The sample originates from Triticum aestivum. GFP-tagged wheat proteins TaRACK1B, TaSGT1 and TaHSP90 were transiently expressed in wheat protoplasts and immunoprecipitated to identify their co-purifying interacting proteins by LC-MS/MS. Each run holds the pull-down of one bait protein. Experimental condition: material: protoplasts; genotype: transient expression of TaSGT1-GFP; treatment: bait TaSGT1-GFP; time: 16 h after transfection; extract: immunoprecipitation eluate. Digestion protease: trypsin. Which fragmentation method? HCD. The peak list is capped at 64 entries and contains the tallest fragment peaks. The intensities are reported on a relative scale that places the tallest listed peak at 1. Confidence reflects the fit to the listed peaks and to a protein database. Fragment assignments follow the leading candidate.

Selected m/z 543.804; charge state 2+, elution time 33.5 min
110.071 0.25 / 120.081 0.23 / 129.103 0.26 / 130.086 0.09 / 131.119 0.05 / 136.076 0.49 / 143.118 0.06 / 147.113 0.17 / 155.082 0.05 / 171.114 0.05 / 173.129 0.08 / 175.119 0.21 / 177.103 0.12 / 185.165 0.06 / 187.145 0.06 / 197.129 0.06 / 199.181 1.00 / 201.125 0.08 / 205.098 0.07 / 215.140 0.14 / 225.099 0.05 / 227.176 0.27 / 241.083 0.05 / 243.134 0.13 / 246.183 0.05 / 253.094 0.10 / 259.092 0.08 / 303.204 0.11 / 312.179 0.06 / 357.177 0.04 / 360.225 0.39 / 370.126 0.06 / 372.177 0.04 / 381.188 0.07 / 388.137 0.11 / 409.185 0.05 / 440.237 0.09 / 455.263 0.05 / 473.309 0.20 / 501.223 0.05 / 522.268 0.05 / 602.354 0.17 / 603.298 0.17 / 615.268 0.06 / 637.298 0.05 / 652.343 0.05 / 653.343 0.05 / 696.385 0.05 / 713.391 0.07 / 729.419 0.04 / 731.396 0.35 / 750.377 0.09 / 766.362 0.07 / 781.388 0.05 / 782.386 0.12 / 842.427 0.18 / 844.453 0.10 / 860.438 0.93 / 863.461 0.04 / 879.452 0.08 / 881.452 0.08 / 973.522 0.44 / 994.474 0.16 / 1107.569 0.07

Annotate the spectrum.
199.181 -> a2; 860.438 -> y8; 973.522 -> y9; 360.225 -> y4; 731.396 -> y7; 227.176 -> b2; 129.103 -> y1-18; 473.309 -> y5; 842.427 -> y8-18; 602.354 -> y6; 147.113 -> y1; 215.140 -> internal LE-28; 243.134 -> internal LE; 303.204 -> y3; 388.137 -> internal EEE; 130.086 -> y1-17; 259.092 -> internal EE; 713.391 -> y7-18; 143.118 -> internal IG-28; 370.126 -> internal EEE-18; 171.114 -> internal IG; 241.083 -> internal EE-18; 246.183 -> y2; 501.223 -> internal LEEE; 357.177 -> internal EIGG; 372.177 -> internal LEE

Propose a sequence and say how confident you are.
ILEEEIGGVK, probability 99%

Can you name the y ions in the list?
y1, y2, y3, y4, y5, y6, y7, y8 and y9.